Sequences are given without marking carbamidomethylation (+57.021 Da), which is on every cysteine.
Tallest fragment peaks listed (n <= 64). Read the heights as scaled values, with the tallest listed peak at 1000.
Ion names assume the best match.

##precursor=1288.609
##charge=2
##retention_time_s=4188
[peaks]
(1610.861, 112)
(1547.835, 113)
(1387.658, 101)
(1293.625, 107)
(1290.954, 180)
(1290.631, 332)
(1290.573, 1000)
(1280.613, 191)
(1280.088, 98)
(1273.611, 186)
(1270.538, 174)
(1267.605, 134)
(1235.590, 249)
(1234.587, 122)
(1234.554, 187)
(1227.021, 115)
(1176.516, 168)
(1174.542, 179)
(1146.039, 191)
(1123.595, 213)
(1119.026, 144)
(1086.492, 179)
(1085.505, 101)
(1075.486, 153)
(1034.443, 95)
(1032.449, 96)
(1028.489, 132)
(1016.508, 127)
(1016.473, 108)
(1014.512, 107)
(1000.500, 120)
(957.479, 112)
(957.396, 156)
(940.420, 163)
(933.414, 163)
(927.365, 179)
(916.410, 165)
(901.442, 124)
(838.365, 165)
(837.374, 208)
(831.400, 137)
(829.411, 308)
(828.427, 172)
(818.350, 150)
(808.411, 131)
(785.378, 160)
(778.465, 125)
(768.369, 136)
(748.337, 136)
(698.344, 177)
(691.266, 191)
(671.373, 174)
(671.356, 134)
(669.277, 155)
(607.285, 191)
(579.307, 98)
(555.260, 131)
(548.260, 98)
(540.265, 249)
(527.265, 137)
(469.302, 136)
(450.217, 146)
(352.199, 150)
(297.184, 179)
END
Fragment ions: 1290.631: y(11)+; 829.411: y(7)+; 540.265: b(5)-H2O+; 1273.611: y(11)-NH3+; 1174.542: y(22)++; 940.420: b(9)-NH3+; 768.369: b(7)-NH3+; 671.356: b(6)+; 1028.489: b(10)+; 1085.505: b(11)+; 1387.658: y(12)-NH3+; 579.307: y(5)+; 1280.088: p-NH3++
Interpretation: VELSEINGDAGSNYINASYIDGFK, 0.90
Modified residues: none
Formula: C113H170N28O41
Calculated mass: 2575.2078 Da
Explained intensity: 21%
Backbone bonds with an ion: 7 of 23
Neutral mass: 2575.203 Da
Order taken from the database: V1-E2, L3-I6, N7-A10, S12-N13, Y14-A17, S18-Y19, I20-K24

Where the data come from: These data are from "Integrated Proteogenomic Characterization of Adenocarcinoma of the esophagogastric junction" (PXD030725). Organism: Homo sapiens. Experimental condition: material: esophagogastric junction tissue. Cleaved with trypsin. Instrument of acquisition: autoflex.